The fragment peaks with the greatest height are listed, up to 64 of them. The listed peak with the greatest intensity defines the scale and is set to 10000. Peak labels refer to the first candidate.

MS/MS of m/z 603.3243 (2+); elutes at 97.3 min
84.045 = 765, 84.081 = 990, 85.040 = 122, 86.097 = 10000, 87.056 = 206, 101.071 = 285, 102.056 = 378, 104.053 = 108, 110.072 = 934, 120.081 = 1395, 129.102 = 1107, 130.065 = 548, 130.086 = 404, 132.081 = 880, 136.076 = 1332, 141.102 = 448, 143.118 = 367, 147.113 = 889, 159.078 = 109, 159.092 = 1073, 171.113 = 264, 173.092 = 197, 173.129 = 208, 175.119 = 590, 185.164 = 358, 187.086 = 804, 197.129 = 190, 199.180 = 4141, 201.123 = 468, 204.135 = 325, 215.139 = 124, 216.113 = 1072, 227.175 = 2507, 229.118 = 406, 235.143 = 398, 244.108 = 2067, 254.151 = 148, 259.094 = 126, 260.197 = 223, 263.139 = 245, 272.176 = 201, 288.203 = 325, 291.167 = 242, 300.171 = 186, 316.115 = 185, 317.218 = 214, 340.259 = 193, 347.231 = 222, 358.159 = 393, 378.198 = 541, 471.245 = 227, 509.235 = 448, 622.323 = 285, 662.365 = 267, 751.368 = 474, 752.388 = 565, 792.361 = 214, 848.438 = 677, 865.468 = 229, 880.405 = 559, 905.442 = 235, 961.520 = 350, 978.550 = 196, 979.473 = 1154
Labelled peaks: 147.113: y1 +K; 291.167: y3 +GS; 378.198: y4 +S; 509.235: y5 +M; 622.323: y6 +I; 751.368: y7 +E; 880.405: y8 +E; 979.473: y9 +V; 227.175: b2 +LI; 129.102: y1-H2O; 130.086: y1-NH3; 199.180: a2; 201.123: internal-VE-CO; 229.118: internal-VE; 259.094: internal-EE; 358.159: internal-VEE; 471.245: internal-IVEE; 84.045: immonium E-H2O; 84.081: immonium K-NH3; 86.097: immonium L/I; 102.056: immonium E; 104.053: immonium M
Peptide candidates:
#1 LIVEEIMSGSK - 50%
#2 IIVEEIMSGSK - 50%
Measured neutral mass: 1204.634 Da

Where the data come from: Taxonomy: Glycine max. Conditions of this sample: material: leaf; setting: growth chamber, vermiculite; time: 28 days after planting. Proteins were digested with trypsin. Mass spectrometer: Q Exactive HF.